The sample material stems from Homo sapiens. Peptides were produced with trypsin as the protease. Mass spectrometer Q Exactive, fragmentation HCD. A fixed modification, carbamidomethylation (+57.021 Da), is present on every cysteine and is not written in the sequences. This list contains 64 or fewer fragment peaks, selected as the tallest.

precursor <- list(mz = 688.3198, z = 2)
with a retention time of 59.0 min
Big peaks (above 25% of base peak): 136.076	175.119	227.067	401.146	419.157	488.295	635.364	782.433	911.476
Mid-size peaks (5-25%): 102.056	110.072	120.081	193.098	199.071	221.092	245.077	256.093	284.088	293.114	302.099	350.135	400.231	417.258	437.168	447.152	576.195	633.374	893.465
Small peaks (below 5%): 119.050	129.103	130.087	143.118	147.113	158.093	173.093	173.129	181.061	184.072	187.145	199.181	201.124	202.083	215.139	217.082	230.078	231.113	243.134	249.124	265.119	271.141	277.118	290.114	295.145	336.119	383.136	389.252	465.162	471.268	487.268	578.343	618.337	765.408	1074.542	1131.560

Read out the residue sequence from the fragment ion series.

Precursor m/z 688.3198, charge 2+, neutral mass 1374.625 Da.

Take water plus a proton (19.018) as the start and read the y series from the C-terminus:
y1 175.119: +156.101 = R
y? 417.258: +242.139 = a mass that would fit E + L/I, or K + N
y? 488.295: +71.037 = A
y? 635.364: +147.069 = F
y? 782.433: +147.069 = F
y? 911.476: +129.043 = E
y? 1074.542: +163.066 = Y
y? 1131.560: +57.018 = G
Subtract the last y ion from the whole peptide (MH+): 244.07 = a mass that would fit D + E, or M(+15.99) + P

b series read N-terminus first; origin at a proton (1.007):
b2 245.077: +244.070 = a mass that would fit D + E, or M(+15.99) + P
b3 302.099: +57.022 = G
b4 465.162: +163.063 = Y

Result: {244.070}GYEFFA{242.139}R, incomplete where a mass is shown.

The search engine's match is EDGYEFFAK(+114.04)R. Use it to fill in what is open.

ED accounts for the 244.070 gap (calc. 244.070).
K(+114.04) accounts for the 242.139 gap (calc. 242.138).
Its calculated mass is 1374.620 Da, and the precursor gives 1374.625.

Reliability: 0.99
Annotation:
136.08	immonium Y
782.43	y5
635.36	y4
911.48	y6
175.12	y1
488.30	y3
227.07	b2-H2O
193.10	int. GY-CO
302.10	b3
120.08	immonium F
221.09	int. GY
417.26	y2
447.15	b4-H2O
293.11	int. YE
284.09	b3-H2O
245.08	b2
437.17	a4
102.06	a1
893.47	y6-H2O
350.14	int. GYE
576.20	b5-H2O
400.23	y2-NH3
1131.56	y8
217.08	a2
336.12	int. DGY
1074.54	y7
265.12	int. YE-CO
471.27	y3-NH3
465.16	b4
277.12	int. EF
249.12	int. EF-CO
158.09	y1-NH3
765.41	y5-NH3
618.34	y4-NH3
295.15	int. FF